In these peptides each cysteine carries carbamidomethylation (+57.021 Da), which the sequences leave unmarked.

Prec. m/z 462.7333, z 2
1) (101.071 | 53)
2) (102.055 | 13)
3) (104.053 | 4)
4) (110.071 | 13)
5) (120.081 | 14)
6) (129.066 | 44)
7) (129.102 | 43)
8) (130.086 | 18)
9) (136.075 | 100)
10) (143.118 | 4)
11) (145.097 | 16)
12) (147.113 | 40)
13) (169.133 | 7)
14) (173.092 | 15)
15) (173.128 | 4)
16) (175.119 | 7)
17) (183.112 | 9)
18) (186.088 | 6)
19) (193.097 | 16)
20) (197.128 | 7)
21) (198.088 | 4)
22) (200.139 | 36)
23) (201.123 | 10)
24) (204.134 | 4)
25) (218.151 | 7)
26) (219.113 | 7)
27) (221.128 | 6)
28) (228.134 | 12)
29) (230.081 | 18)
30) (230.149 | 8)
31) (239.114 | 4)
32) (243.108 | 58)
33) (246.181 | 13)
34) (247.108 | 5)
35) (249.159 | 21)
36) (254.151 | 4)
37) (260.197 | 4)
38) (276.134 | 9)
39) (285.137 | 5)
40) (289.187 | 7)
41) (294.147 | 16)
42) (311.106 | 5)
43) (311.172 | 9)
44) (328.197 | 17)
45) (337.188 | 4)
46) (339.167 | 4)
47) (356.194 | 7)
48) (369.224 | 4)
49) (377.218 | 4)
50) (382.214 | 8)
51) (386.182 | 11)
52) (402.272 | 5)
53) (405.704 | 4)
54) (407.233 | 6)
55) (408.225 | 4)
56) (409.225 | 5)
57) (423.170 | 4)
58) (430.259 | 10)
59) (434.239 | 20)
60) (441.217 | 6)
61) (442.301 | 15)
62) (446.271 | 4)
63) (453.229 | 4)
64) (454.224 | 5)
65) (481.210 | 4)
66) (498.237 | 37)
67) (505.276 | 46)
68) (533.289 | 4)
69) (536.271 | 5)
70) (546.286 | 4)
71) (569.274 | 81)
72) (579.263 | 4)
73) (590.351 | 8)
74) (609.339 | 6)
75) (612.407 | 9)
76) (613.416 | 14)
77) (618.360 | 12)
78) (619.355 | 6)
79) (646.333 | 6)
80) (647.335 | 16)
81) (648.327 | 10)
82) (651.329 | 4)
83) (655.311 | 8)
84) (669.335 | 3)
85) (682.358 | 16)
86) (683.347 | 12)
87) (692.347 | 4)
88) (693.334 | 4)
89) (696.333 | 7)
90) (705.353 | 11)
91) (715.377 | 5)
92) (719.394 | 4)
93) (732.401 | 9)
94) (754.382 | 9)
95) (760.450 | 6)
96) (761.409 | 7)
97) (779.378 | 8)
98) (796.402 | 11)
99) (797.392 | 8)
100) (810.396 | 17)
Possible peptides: {"GANIAGFM[+15.9949]K": 0.99}
Modified residues: oxidation on M8
Molecular formula: C40H65N11O12S
Theoretical neutral mass: 923.4535 Da
Explained intensity: 47%
Backbone bonds with an ion: 7 of 8
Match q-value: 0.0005
Precursor neutral mass: 923.452 Da
Peak assignments: a2 101.071 | imm. M 104.053 | imm. F 120.081 | b2 129.066 | y1-H2O 129.102 | y1-NH3 130.086 | y1 147.113 | y2-CH4SO 230.149 | b3 243.108 | AGF internal 276.134 | y2 294.147 | a4 328.197 | b4-NH3 339.167 | b4 356.194 | y3-CH4SO 377.218 | AGFM[+15.9949] internal 423.170 | y4-CH4SO 434.239 | y3 441.217 | parent-NH3^2+ 454.224 | y4-NH3 481.210 | y4 498.237 | y5-CH4SO 505.276 | y5 569.274 | y6-CH4SO 618.360 | y6 682.358 | y7-CH4SO 732.401 | y7-NH3 779.378 | y7 796.402
Probably mixed in: TFHPSVESTLAAK (3+), giving y2 218.151 | y3 289.187 | b3 386.182 | y4 402.272 | y6 590.351 | b6 669.335 | y7 719.394

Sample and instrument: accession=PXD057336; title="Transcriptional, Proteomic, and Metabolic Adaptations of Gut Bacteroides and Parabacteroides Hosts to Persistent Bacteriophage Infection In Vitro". The protease here was trypsin. Tandem mass spectra were obtained on Orbitrap Exploris 480 by means of HCD fragmentation.